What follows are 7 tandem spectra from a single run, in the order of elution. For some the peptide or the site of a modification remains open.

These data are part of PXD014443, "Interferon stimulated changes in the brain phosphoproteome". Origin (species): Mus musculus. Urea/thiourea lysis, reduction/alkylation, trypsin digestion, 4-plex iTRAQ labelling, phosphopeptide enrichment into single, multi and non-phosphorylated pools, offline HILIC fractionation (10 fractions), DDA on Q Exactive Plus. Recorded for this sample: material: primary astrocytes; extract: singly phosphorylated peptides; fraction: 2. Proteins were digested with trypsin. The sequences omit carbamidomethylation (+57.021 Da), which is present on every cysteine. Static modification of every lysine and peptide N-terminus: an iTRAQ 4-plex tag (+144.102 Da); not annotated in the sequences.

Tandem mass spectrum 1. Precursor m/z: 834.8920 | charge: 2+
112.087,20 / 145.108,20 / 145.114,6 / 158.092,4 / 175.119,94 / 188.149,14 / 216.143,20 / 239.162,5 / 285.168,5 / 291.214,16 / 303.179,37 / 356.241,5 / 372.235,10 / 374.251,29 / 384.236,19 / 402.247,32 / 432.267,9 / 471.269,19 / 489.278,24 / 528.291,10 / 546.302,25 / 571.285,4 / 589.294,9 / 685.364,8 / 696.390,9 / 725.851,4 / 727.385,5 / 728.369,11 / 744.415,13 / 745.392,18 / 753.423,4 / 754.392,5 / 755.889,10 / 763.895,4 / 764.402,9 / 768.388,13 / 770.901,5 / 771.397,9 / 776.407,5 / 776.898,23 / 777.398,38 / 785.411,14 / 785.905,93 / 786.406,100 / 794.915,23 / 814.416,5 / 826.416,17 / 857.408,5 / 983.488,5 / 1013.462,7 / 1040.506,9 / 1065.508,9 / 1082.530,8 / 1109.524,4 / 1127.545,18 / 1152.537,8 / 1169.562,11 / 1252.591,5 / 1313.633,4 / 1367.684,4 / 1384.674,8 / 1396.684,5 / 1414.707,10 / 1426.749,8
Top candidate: ASVSGPNS[+79.9663]PSETRR
Probability correct: 99%
Marked peaks:
imm R-NH3	112.087
intact tag	145.108
y_1-NH3	158.092
y_1	175.119
a_1	188.149
b_1	216.143
b_2-H2O	285.168
b_2	303.179
a_3	374.251
b_3-H2O	384.236
b_3	402.247
y_3	432.267
b_4-H2O	471.269
b_4	489.278
b_5-H2O	528.291
b_5	546.302
int PSETR	571.285
y_6-H2O	727.385
y_6-NH3	728.369
y_6	745.392
precursor-H3PO4++	785.905
precursor-H3PO4++ isotope	786.406
y_7-H3PO4	814.416
b_8-H3PO4	826.416
y_10-H3PO4	1082.530
y_11-H3PO4	1169.562
b_13-H3PO4	1396.684

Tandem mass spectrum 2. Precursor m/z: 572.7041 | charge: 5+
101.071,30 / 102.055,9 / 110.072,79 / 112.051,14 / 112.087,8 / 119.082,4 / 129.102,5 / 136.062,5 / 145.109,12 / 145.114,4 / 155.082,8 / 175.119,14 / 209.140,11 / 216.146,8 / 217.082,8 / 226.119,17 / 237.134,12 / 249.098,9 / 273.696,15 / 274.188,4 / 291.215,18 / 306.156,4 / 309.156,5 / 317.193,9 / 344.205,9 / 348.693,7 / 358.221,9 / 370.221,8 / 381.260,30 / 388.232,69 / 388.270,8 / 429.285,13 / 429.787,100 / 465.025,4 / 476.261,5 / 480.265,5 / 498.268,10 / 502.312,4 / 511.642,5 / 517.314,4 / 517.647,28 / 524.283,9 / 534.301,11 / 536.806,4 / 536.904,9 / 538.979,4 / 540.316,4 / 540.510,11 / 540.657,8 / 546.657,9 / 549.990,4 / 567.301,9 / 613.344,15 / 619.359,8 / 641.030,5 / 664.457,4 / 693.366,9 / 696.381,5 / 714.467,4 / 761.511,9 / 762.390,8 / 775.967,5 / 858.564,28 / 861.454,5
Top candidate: ATAPQTQHVS[+79.9663]PM[+15.9949]RQVEPPTKK
Probability correct: 50%
Also possible: ATAPQT[+79.9663]QHVSPM[+15.9949]RQVEPPTKK (40%)
Same sequence; the site is what is uncertain.
Marked peaks (first sequence):
imm Q	101.071
imm E	102.055
imm H	110.072
imm R-NH3	112.087
intact tag	145.109
int HV-CO	209.140
b_1	216.146
int PQ	226.119
int HV	237.134
y_2-NH3++	273.696
y_1-NH3	274.188
y_1	291.215
b_2	317.193
b_3-H2O	370.221
y_4++	381.260
b_3	388.232
y_5++	429.787
y_11+++	538.979
b_5	613.344
y_3	664.457
b_6-H2O	696.381
y_4	761.511
y_5	858.564

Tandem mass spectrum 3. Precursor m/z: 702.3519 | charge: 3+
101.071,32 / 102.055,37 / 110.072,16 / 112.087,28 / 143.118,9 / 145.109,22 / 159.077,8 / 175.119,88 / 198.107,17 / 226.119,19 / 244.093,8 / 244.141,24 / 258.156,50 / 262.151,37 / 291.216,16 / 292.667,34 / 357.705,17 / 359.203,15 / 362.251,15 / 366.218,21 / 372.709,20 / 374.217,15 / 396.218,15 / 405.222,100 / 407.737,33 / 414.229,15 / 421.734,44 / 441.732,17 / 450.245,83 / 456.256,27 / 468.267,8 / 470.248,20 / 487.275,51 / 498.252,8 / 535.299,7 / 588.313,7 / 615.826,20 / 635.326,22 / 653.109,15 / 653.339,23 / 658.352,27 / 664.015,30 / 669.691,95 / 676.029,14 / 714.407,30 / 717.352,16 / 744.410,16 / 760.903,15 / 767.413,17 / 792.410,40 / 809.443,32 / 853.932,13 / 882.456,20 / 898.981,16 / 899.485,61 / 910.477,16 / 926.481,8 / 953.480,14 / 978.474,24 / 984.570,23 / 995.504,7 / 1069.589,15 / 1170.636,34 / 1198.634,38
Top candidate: RADLNQGIGEPQS[+79.9663]PSRR
Probability correct: 85%
Also possible: RADLNQGIGEPQSPS[+79.9663]RR (10%)
Same sequence; the site is what is uncertain.
Marked peaks (first sequence):
imm Q	101.071
imm E	102.055
imm R-NH3	112.087
intact tag	145.109
y_1	175.119
int PQ	226.119
b_3++	244.141
y_4++	258.156
y_5-H3PO4++	292.667
b_5++	357.705
y_7-H3PO4++	405.222
b_6++	421.734
b_7-NH3++	441.732
b_7++	450.245
b_3-NH3	470.248
b_3	487.275
y_9-H3PO4++	498.252
b_9++	535.299
precursor-H3PO4+++	669.691
b_5	714.407
y_14-H3PO4++	760.903
y_7-H3PO4	809.443
y_16-H3PO4++	853.932
b_7-NH3	882.456
b_7	899.485
y_9-H3PO4	995.504
b_9	1069.589
a_10	1170.636
b_10	1198.634

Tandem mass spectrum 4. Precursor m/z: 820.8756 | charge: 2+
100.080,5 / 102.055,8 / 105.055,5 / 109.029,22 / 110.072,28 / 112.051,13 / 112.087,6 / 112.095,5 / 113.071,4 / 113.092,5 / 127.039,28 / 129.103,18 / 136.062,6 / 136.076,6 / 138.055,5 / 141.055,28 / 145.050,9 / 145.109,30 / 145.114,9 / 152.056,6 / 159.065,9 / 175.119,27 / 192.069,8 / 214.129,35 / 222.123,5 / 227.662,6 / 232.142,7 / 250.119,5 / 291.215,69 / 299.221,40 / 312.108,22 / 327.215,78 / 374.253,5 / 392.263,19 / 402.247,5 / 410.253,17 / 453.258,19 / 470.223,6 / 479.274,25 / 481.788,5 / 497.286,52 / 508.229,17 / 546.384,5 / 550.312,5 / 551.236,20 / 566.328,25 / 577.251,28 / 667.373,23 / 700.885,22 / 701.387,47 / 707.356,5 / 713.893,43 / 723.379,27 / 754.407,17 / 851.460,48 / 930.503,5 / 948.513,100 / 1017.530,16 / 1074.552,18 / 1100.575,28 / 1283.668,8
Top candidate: S[+79.9663]ITS[+79.9663]PPSTSSTK
Probability correct: 85%
Also possible: S[+79.9663]IT[+79.9663]SPPSTSSTK (10%)
Same sequence; the site is what is uncertain.
Marked peaks (first sequence):
intact tag	145.109
y_1	291.215
b_1	312.108
b_2-H3PO4	327.215
y_2-H2O	374.253
y_2	392.263
int PPSTS	470.223
b_3-H2O	508.229
y_4	566.328
y_5	667.373
y_6	754.407
y_7	851.460
y_8-H2O	930.503
y_8	948.513
y_9-H3PO4	1017.530

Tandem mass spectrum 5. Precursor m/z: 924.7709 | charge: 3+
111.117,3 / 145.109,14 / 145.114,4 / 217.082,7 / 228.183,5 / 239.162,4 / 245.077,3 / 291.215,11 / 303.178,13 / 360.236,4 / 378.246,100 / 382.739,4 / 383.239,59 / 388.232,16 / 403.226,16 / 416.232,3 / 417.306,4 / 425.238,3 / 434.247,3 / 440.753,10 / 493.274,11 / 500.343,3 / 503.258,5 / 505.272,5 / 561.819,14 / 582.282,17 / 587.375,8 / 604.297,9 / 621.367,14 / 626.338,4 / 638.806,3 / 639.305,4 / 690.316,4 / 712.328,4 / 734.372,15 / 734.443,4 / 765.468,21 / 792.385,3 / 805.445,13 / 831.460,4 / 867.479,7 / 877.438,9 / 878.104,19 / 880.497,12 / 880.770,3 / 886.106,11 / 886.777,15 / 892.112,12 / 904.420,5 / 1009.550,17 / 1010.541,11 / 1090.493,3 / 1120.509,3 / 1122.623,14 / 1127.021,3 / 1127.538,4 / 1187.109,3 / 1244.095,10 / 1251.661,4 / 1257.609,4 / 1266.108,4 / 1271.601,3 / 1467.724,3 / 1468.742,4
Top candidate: KT[+79.9663]SFDENDSEELEDKDSK
Probability correct: 50%
Also possible: KTS[+79.9663]FDENDSEELEDKDSK (40%); KTSFDENDS[+79.9663]EELEDKDSK (5%)
Same sequence; the site is what is uncertain.
Marked peaks (first sequence):
intact tag	145.109
int SE	217.082
int DE	245.077
y_1	291.215
y_2-H2O	360.236
y_2	378.246
y_4++	383.239
int DK	388.232
b_1	417.306
b_5-H3PO4++	425.238
y_5++	440.753
y_3	493.274
b_2-H3PO4	500.343
int DKD	503.258
y_6++	505.272
y_7++	561.819
b_3-H3PO4	587.375
b_8-H3PO4++	604.297
y_8++	626.338
b_10-H3PO4++	712.328
y_10++	734.372
b_4-H3PO4	734.443
y_4	765.468
y_5	880.497
precursor-H3PO4+++	892.112
y_13-H2O++	904.420
y_6	1009.550
y_7	1122.623
y_8	1251.661
y_10	1467.724

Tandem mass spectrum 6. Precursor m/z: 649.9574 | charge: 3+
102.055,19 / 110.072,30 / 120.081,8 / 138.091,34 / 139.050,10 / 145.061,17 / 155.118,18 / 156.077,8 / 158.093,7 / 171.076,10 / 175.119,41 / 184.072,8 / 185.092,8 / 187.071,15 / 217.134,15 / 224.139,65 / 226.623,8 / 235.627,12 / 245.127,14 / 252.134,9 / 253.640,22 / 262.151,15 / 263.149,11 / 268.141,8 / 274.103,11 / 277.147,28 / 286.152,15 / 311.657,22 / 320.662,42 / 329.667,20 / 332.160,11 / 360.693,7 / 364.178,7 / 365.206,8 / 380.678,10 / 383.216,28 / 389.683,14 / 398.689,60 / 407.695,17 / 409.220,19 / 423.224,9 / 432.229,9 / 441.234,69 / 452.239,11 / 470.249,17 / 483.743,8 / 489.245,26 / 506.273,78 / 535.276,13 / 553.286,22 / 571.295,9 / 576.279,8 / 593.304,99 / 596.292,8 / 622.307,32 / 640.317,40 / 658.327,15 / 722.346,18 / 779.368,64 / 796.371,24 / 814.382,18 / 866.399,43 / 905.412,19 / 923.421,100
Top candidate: THSTSS[+79.9663]SIGSGESPFSR
Probability correct: 80%
Also possible: THSTSSS[+79.9663]IGSGESPFSR (15%)
Same sequence; the site is what is uncertain.
Marked peaks (first sequence):
imm E	102.055
imm H	110.072
imm F	120.081
int GS	145.061
y_1-NH3	158.093
y_1	175.119
int SP	185.092
int GE	187.071
b_3-H2O++	226.623
b_3++	235.627
y_2-NH3	245.127
y_4++	253.640
y_2	262.151
int SGE	274.103
b_4-H2O++	277.147
b_4++	286.152
b_5-H2O++	320.662
b_5++	329.667
int SPF	332.160
b_6-H3PO4++	364.178
b_2-H2O	365.206
b_2	383.216
b_7-H3PO4++	407.695
y_3	409.220
b_3-H2O	452.239
b_3	470.249
y_4-NH3	489.245
y_4	506.273
b_4-H2O	553.286
b_4	571.295
y_5-NH3	576.279
y_5	593.304
b_5-H2O	640.317
b_5	658.327
y_6	722.346
y_7	779.368
b_7-H3PO4	814.382
y_8	866.399
y_9-H2O	905.412
y_9	923.421

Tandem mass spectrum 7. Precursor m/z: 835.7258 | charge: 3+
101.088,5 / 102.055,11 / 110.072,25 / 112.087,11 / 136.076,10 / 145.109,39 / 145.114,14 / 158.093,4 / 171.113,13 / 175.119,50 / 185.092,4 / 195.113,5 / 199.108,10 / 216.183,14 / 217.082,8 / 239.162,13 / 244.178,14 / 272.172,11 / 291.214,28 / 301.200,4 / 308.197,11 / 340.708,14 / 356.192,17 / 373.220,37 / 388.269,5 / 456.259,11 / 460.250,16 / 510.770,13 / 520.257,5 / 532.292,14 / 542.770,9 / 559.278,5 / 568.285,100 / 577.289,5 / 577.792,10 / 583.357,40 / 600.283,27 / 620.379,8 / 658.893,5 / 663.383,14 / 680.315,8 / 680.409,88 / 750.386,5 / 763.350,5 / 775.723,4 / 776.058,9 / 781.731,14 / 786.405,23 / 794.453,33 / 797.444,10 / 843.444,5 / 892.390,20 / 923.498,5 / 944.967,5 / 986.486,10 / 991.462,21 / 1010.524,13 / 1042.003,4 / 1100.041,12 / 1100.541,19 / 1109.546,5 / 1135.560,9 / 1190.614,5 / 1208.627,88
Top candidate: VEM[+15.9949]PRQNS[+79.9663]DPTSENPPLPTR
Probability correct: 99%
Marked peaks:
imm E	102.055
imm R-NH3	112.087
intact tag	145.109
y_1-NH3	158.093
int PT-CO	171.113
y_1	175.119
int PP	195.113
int PT	199.108
a_1	216.183
int SE	217.082
b_1	244.178
int PPL	308.197
y_6++	340.708
y_3-NH3	356.192
b_2	373.220
b_3-CH4SO	456.259
b_3	520.257
b_8-H3PO4++	542.770
y_5	583.357
b_9-H3PO4++	600.283
y_6-NH3	663.383
y_6	680.409
y_7	794.453
y_8	923.498
y_9	1010.524
y_11-H2O	1190.614
y_11	1208.627